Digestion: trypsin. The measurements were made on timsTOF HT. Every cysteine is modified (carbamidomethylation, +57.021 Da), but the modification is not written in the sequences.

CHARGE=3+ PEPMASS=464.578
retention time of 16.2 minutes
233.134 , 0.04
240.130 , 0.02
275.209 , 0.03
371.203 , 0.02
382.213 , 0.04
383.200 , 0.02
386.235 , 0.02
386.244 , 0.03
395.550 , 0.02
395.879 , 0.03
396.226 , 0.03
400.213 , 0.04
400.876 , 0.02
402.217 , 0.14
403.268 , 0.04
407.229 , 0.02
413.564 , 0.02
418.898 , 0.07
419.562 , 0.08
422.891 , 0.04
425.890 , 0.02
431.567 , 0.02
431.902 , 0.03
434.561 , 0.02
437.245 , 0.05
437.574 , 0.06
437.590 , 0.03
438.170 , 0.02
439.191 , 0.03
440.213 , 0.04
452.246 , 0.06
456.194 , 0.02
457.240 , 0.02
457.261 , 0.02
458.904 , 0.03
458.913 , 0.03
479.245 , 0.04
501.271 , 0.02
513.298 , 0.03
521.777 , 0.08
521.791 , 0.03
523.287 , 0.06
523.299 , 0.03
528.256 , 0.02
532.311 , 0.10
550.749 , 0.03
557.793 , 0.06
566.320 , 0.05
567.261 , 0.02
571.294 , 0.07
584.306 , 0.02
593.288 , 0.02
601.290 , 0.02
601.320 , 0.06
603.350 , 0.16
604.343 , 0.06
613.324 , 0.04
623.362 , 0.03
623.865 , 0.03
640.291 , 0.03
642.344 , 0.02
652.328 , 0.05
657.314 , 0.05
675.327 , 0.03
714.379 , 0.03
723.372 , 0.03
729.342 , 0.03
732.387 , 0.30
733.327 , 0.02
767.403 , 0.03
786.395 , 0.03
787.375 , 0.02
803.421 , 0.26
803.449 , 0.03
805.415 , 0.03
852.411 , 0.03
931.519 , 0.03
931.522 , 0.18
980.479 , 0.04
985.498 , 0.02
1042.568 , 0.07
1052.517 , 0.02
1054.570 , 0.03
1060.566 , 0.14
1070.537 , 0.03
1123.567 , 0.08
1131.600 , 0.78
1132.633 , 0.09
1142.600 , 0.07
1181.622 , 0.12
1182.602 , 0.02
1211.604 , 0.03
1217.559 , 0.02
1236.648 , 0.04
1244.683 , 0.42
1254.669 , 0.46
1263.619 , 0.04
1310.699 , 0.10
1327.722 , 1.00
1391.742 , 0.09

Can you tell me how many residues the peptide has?
Residues: 12.

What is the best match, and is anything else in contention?
M[+15.9949]LAEKAEAEQKK
Estimated confidence: very strong
Alternative assignments: none

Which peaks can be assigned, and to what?
a2 = 233.13, y2 = 275.21, y3-NH3 = 386.24, y7^2 = 402.22, y3 = 403.27, internal AEQK = 457.24, y8-H2O^2 = 457.26, precursor-NH3^3 = 458.90, y9-H2O^2 = 521.78, y4 = 532.31, b10-NH3^2 = 550.75, y10-NH3^2 = 557.79, b5-H2O = 571.29, y5 = 603.35, y6-H2O = 714.38, y6 = 732.39, y7-NH3 = 786.40, y7 = 803.42, y8 = 931.52, y9-H2O = 1042.57, y9 = 1060.57, y10 = 1131.60, b11-CH4SO = 1181.62, y11 = 1244.68